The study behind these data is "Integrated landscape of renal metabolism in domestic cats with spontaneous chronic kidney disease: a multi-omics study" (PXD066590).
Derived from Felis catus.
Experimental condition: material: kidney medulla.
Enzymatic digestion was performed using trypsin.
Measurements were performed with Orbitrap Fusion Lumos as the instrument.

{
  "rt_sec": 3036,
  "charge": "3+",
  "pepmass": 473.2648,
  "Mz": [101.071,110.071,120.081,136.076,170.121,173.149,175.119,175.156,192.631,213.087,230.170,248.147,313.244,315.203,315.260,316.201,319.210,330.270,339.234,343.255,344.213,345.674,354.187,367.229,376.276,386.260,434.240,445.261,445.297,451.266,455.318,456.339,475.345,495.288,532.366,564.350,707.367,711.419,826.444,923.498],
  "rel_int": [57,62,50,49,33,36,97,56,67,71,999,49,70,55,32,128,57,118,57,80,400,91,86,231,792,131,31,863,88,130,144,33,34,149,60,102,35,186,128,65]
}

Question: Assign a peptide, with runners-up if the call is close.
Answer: [+229.1629]-HQPDFIYLR, probability 99%

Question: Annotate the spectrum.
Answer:
mz,ion
230.170,tag ion
367.229,b1
711.419,y5
495.288,b2
451.266,y3
826.444,y6
564.350,y4
175.119,y1
345.674,b4-NH3^2
354.187,b4^2
923.498,y7
110.071,H immonium
101.071,Q immonium
339.234,a1
120.081,F immonium
248.147,b2^2
136.076,Y immonium
707.367,b4
434.240,y3-NH3

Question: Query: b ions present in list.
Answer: b1, b2 and b4.

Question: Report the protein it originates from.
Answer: Anion exchange protein (SLC4A4, A0ABI7XV37), residues 1004 to 1012; the same sequence is also encoded elsewhere (other genes: 2).

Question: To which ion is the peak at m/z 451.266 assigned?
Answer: It is y3 at m/z 451.266: the last 3 residues (YLR), charge 1+.

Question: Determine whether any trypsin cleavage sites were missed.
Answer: None present.